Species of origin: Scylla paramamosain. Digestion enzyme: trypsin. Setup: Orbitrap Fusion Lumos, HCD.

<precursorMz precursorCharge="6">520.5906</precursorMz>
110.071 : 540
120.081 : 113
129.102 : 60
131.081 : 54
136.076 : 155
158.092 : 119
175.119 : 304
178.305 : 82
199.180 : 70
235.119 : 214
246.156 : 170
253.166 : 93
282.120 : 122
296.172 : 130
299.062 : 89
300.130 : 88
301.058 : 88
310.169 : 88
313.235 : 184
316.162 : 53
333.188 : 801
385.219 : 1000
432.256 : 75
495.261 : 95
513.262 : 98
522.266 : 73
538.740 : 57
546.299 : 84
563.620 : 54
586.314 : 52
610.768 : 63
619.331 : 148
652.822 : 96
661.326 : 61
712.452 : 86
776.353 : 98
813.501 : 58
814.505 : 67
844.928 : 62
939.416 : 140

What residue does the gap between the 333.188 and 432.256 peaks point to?
A difference of 99.068 is observed; it matches valine (V), residue mass 99.068.

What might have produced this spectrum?
IRDPHLEQLSHTFNPLSGHYDDGGVSAR - 99%

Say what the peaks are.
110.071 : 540 Imm-H
120.081 : 113 Imm-F
129.102 : 60 n/a
131.081 : 54 n/a
136.076 : 155 Imm-Y
158.092 : 119 y(1)-NH3
175.119 : 304 y(1)
178.305 : 82 n/a
199.180 : 70 n/a
235.119 : 214 int(PH)
246.156 : 170 y(2)
253.166 : 93 b(2)-NH3
282.120 : 122 int(SGH)
296.172 : 130 n/a
299.062 : 89 n/a
300.130 : 88 n/a
301.058 : 88 n/a
310.169 : 88 b(5)++
313.235 : 184 n/a
316.162 : 53 y(3)-NH3
333.188 : 801 y(3)
385.219 : 1000 b(3)
432.256 : 75 y(4)
495.261 : 95 b(8)++
513.262 : 98 n/a
522.266 : 73 n/a
538.740 : 57 y(10)++
546.299 : 84 y(6)
563.620 : 54 b(14)+++
586.314 : 52 b(10)-H2O++
610.768 : 63 y(12)++
619.331 : 148 b(5)
652.822 : 96 n/a
661.326 : 61 y(7)
712.452 : 86 n/a
776.353 : 98 y(8)
813.501 : 58 n/a
814.505 : 67 n/a
844.928 : 62 b(14)++
939.416 : 140 y(9)

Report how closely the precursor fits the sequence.
Compared with the calculated m/z (520.5909), the error amounts to -0.5 ppm.

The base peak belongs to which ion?
Ion b(3) is the peak at m/z 385.219: the first 3 residues (IRD), charge 1+.

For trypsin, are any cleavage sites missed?
1 in total, after R2.

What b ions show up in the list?
b3, b5, b8 and b14.